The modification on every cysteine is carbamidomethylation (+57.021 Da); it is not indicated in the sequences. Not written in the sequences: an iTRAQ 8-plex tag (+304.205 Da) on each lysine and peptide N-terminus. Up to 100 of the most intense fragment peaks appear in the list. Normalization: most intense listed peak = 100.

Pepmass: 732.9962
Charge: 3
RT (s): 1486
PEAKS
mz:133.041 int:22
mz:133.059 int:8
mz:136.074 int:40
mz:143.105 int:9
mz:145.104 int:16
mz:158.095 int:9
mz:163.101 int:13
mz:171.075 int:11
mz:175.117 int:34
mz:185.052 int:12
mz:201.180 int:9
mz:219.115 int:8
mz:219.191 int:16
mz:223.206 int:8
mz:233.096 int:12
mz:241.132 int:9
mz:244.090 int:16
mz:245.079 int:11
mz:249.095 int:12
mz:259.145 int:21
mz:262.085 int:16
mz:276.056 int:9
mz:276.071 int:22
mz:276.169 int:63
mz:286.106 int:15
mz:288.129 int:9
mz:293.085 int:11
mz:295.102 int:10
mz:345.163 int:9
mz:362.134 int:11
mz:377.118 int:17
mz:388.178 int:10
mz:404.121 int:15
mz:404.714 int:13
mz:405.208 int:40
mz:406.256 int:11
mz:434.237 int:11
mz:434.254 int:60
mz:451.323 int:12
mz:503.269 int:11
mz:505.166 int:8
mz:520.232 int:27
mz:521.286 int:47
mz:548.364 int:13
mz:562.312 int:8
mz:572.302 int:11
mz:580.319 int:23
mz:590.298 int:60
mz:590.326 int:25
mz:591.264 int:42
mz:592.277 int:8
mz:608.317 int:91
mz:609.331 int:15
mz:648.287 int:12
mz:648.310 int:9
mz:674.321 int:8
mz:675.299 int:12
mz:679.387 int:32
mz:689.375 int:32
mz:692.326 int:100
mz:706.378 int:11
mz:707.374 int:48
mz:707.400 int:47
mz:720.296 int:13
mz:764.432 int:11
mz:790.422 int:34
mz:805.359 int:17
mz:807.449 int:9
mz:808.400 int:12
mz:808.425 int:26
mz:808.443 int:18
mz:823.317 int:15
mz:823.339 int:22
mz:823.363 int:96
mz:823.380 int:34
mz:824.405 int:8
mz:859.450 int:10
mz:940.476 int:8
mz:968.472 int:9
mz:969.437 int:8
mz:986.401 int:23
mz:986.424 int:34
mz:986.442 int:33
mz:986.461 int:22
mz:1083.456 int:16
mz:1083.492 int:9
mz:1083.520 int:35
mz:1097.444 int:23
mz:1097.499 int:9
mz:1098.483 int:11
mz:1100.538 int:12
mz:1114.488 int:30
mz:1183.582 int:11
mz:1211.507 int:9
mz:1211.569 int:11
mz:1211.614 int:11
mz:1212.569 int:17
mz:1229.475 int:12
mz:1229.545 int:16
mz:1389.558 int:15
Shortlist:
1. ESSVTCDQYMTADETR (confident, 99%)
Calculated mass: 2195.9618 Da
Precursor error: +2.3 ppm
Share of listed intensity explained: 56%
Backbone bonds with an ion: 15 of 15
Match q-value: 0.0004
Matched peaks: 175.117 = y1+ | 276.169 = y2+ | 405.208 = y3+ | 520.232 = y4+ | 591.264 = y5+ | 692.326 = y6+ | 823.363 = y7+ | 986.424 = y8+ | 1114.488 = y9+ | 1389.558 = y11+ | 434.254 = b1+ | 521.286 = b2+ | 608.317 = b3+ | 707.400 = b4+ | 808.443 = b5+ | 968.472 = b6+ | 1083.492 = b7+ | 1211.569 = b8+ | 158.095 = y1-NH3+ | 259.145 = y2-NH3+ | 388.178 = y3-NH3+ | 674.321 = y6-H2O+ | 675.299 = y6-NH3+ | 805.359 = y7-H2O+ | 1097.444 = y9-NH3+ | 1211.507 = y10-H2O+ | 503.269 = b2-H2O+ | 590.298 = b3-H2O+ | 689.375 = b4-H2O+ | 790.422 = b5-H2O+ | 406.256 = a1+ | 580.319 = a3+ | 940.476 = a6+ | 233.096 = int. MT | 245.079 = int. DE | 262.085 = int. TC | 404.121 = int. CDQ | 136.074 = imm Y

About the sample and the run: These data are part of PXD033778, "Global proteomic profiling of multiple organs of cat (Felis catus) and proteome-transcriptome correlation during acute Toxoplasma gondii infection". Sample origin: Felis catus. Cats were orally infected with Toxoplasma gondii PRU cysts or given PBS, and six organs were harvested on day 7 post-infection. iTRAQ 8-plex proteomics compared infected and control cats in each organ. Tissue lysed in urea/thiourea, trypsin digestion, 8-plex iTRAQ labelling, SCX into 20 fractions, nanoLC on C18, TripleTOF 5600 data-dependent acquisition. Conditions of this sample: time: 7 days post-infection. Protease for the digest: trypsin. The experiment used TripleTOF 5600 as its mass spectrometer.